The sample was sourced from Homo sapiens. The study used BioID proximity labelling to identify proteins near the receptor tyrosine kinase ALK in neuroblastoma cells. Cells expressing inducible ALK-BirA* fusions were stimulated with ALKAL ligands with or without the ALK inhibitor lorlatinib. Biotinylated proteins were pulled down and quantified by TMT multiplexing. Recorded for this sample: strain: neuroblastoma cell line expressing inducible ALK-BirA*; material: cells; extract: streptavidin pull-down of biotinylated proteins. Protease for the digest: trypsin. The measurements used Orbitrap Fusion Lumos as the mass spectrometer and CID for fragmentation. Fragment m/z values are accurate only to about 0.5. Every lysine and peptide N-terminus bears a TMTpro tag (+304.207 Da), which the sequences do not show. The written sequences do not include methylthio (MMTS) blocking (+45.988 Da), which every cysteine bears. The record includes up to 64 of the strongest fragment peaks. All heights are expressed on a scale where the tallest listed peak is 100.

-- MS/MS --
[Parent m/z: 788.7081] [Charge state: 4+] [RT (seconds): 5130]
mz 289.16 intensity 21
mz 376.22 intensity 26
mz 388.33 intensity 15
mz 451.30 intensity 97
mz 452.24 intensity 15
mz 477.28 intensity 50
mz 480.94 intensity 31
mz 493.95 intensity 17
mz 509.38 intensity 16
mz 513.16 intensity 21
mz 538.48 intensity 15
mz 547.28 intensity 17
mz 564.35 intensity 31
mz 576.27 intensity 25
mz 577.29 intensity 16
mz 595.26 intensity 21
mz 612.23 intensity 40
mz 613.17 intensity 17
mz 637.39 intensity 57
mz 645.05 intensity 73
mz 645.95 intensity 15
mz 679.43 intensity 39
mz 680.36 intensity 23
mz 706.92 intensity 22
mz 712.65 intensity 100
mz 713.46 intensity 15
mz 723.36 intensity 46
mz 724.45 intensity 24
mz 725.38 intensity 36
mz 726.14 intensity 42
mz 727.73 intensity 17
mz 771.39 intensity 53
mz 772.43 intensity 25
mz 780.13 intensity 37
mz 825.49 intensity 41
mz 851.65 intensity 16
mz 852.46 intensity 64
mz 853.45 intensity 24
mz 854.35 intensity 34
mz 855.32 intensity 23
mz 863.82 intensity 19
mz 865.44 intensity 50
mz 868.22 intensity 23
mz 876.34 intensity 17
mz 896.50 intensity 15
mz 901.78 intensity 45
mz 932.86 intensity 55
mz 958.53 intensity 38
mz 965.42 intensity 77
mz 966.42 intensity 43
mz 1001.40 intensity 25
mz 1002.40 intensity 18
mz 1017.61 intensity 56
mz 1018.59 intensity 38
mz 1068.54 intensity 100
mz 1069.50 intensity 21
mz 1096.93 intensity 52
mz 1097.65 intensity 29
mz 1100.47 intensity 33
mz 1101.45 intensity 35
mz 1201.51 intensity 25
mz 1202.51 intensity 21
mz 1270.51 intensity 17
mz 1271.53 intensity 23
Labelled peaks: [(451.30, "y1"), (564.35, "y2"), (679.43, "y3"), (480.94, "y6²⁺"), (1017.61, "y7"), (509.38, "y7²⁺"), (868.22, "y11²⁺"), (932.86, "y12²⁺"), (538.48, "b8²⁺"), (1068.54, "b15²⁺"), (1096.93, "b16²⁺"), (547.28, "y2-NH3"), (452.24, "y1+i"), (1018.59, "y7+i")]
Shortlist:
#1 GEVDVSLANVEGDLKGPALDIK	fairly confident, 90%
Chemical formula: C121[13C]21H238N28[15N]6O44; Theoretical neutral mass: 3150.7958 Da; Precursor mass error: +2.4 ppm; Matched intensity: 27%; Backbone bonds with an ion: 8 of 21; Protein match: Neuroblast differentiation-associated protein AHNAK (AHNAK, Q09666); Protein positions: 3235-3256; Organism: Homo sapiens; Neutral mass: 3150.803 Da